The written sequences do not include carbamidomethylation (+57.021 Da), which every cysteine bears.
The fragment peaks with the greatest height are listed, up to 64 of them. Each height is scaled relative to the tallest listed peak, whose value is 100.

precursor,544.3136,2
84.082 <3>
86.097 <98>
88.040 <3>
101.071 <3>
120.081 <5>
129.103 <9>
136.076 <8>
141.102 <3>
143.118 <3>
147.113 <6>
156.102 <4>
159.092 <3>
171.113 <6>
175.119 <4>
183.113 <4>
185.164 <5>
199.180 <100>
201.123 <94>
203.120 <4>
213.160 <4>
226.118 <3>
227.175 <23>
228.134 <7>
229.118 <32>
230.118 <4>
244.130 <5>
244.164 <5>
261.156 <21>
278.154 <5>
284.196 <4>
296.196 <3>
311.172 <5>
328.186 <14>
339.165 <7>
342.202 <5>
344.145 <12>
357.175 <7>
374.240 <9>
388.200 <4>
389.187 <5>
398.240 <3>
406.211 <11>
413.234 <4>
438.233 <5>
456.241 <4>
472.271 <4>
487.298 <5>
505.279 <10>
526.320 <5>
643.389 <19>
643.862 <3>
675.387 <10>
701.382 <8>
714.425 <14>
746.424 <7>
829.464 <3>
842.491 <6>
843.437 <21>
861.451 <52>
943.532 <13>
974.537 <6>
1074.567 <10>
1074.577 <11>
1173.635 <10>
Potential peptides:
#1 LIS(fo)AGIVQMK [strong]
Modified residues: formylation on S3
Formula: C48H86N12O14S
Calculated monoisotopic mass: 1086.6107 Da
Backbone bonds with an ion: 8 of 9
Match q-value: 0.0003
Residues whose order the peaks leave open: G5-I6
Peak labels: 84.082: immonium K-NH3, 86.097: immonium L/I, 101.071: immonium Q, 129.103: y1-H2O, 143.118: internal-GI-CO, 147.113: y1, 171.113: internal-GI, 185.164: internal-IV-CO, 199.180: a2, 201.123: internal-IS(fo)-CO, 213.160: internal-IV, 227.175: b2, 228.134: internal-VQ, 229.118: internal-IS(fo), 278.154: y2, 342.202: b3, 357.175: internal-IS(fo)AG, 388.200: y3-H2O, 389.187: y3-NH3, 398.240: internal-GIVQ, 406.211: y3, 413.234: b4, 505.279: y4, 675.387: y6, 746.424: y7, 843.437: y8-H2O, 861.451: y8, 974.537: y9

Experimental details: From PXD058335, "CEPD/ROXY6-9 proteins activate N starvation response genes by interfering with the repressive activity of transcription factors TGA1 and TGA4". Species of origin: Arabidopsis thaliana. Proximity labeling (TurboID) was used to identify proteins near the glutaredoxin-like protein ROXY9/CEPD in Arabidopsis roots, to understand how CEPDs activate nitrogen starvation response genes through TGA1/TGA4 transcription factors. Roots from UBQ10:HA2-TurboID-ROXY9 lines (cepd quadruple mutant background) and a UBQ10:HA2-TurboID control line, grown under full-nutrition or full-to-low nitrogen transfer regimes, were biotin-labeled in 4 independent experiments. The sample: strain: Col-0; material: root; treatment: biotin 150 µM, 1 h; extract: streptavidin pull-down of biotinylated proteins. Protein cleavage by trypsin. MS instrument: Q Exactive HF. Fragments with a clear isotope pattern were recalculated as singly charged ions.